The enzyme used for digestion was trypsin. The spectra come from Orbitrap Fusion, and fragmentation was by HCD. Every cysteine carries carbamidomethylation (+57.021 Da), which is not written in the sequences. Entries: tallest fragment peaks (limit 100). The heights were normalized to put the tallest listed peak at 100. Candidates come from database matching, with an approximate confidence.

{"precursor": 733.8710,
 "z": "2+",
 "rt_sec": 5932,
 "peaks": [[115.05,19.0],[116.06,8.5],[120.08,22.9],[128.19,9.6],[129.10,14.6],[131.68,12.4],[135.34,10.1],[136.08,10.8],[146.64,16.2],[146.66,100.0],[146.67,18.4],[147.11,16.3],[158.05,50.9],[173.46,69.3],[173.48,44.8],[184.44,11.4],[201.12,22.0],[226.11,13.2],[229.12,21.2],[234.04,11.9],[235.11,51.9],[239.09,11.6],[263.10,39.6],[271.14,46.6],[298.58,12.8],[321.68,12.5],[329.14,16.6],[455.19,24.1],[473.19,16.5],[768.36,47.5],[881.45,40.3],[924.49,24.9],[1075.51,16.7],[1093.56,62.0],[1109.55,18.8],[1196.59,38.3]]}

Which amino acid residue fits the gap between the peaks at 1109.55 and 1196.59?
With a residue mass of 87.03, serine (S) matches the gap of 87.04.

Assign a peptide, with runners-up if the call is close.
(+43.01)-NLSDLLMNTQFK
Reliability: highly likely, 85%

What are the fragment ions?
* 147.11 = y1 +K
* 768.36 = y6
* 881.45 = y7 +L
* 1109.55 = y9 +DL
* 1196.59 = y10 +S
* 158.05 = b1 +(+43.01)-N
* 271.14 = b2 +L
* 473.19 = b4 +SD
* 129.10 = y1-H2O
* 455.19 = b4-H2O
* 120.08 = imm(F)

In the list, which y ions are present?
y1, y6, y7, y9 and y10.

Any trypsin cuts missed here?
None present.

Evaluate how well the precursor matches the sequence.
The error is +2.7 ppm relative to the theoretical m/z of 733.8690.

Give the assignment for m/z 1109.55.
The identity of the m/z 1109.55 peak is y9: the last 9 residues (DLLMNTQFK), charge 1+.